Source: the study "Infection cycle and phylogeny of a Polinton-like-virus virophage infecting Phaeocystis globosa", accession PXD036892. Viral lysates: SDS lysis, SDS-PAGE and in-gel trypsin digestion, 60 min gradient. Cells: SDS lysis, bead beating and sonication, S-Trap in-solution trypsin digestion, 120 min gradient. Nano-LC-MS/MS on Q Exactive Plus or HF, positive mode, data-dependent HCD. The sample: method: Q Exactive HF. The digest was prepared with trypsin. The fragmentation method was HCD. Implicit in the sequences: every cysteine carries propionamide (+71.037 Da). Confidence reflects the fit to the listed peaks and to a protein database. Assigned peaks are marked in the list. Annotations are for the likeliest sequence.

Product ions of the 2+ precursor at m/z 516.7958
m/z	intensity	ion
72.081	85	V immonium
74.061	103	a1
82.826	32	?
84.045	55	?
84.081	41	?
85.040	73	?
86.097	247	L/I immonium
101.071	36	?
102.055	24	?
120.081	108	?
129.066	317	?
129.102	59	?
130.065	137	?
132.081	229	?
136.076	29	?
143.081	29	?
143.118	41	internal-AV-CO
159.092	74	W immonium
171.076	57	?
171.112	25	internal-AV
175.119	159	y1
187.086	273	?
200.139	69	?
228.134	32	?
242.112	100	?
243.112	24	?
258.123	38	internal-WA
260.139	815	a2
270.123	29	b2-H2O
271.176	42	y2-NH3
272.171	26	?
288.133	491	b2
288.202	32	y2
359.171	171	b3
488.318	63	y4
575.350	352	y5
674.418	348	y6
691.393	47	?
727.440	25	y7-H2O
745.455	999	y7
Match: TWAVSSILR (confidence 0.99)
Mods: none; Chemical formula: C47H77N13O13; Theoretical neutral mass: 1031.5764 Da; Explained intensity: 70%; Bond coverage: 6 of 8; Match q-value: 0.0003; Protein: Small ribosomal subunit protein uS17c (rps17, R9ZS62); Order taken from the database: T1-W2, S6-I7